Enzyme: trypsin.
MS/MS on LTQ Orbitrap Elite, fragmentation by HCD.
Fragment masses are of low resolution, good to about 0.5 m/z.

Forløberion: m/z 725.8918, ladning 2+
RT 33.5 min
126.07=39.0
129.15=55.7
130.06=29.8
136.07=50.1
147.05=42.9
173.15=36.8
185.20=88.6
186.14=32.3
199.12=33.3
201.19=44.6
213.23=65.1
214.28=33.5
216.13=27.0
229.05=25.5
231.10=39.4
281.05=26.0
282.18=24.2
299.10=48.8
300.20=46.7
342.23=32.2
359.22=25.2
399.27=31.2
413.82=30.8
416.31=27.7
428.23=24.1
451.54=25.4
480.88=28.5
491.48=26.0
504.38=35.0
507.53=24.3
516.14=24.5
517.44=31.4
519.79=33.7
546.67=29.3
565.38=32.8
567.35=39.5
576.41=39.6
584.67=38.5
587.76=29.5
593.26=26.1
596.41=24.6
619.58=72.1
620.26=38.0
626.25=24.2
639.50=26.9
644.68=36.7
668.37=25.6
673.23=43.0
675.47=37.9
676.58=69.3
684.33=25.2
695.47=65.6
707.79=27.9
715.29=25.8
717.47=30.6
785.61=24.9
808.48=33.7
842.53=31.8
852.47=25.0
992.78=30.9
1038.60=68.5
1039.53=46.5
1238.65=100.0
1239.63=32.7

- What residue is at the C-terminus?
  It is lysine (K).

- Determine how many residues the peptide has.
  Its length is 13 residues.

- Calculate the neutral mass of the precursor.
  Subtract 1.00728 from the m/z and multiply the result by 2: 1449.769 Da.

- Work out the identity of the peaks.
  y1-H2O = 129.15, immonium Y = 136.07, y1 = 147.05, a2 = 185.20, b2 = 213.23, y9++ = 519.79, y5 = 567.35, y10++ = 576.41, y12++ = 676.58, y6 = 695.47, y7 = 808.48, y9 = 1038.60, y9 isotope = 1039.53, y11 = 1238.65, y11 isotope = 1239.63

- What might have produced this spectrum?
  VLSIDDLKAEGYK 0.99

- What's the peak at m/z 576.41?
  The annotation at m/z 576.41 is y10++, which stands for the last 10 residues (IDDLKAEGYK), charge 2+.

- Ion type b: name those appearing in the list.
  b2.